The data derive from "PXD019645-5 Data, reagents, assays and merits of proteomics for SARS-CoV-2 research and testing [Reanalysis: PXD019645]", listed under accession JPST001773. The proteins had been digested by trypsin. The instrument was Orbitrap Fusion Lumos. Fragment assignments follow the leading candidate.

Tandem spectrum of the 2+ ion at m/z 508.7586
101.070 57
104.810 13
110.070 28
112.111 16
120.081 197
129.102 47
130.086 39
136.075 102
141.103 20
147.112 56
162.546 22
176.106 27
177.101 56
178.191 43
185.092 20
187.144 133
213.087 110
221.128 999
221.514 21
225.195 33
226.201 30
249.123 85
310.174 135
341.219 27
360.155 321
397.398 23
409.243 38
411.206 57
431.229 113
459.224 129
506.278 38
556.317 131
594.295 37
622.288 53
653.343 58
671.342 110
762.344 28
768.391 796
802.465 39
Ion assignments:
* 147.112 = y1+
* 310.174 = y2+
* 409.243 = y3+
* 556.317 = y4+
* 671.342 = y5+
* 768.391 = y6+
* 249.123 = b2+
* 129.102 = y1-H2O+
* 130.086 = y1-NH3+
* 221.128 = a2+
* 185.092 = int PD-CO
* 213.087 = int PD
* 360.155 = int FPD
* 459.224 = int PDFV
* 622.288 = int PDFVY
* 120.081 = imm(F)
* 136.075 = imm(Y)
Proposed sequence: TFPDFVYK
Confidence: secure, 99%
Modifications: none; Precursor error: +1.1 ppm; Backbone bonds with an ion: 6 of 7